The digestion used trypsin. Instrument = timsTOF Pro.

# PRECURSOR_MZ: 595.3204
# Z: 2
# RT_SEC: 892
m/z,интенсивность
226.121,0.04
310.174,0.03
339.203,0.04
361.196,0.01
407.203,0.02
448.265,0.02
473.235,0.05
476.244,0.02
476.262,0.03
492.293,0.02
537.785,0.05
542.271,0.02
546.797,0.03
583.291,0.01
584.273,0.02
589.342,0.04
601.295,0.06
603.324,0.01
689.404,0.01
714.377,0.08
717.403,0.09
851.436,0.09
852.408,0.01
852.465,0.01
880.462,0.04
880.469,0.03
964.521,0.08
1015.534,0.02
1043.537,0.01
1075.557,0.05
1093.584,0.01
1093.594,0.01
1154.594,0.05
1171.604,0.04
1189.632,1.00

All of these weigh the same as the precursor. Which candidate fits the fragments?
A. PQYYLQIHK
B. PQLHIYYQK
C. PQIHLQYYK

Option C: PQIHLQYYK. Tally of matched b and y ions: 4 for A, 10 for B and 14 for C.

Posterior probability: 0.99
What each peak is: 226.121 is b2 | 310.174 is y2 | 339.203 is b3 | 448.265 is a4 | 473.235 is y3 | 476.262 is b4 | 492.293 is internal-QIHL | 542.271 is internal-HLQY | 546.797 is y8^2 | 584.273 is y4-NH3 | 589.342 is b5 | 601.295 is y4 | 689.404 is a6 | 714.377 is y5 | 717.403 is b6 | 851.436 is y6 | 852.465 is a7 | 880.469 is b7 | 964.521 is y7 | 1015.534 is a8 | 1043.537 is b8 | 1075.557 is y8-NH3 | 1189.632 is parent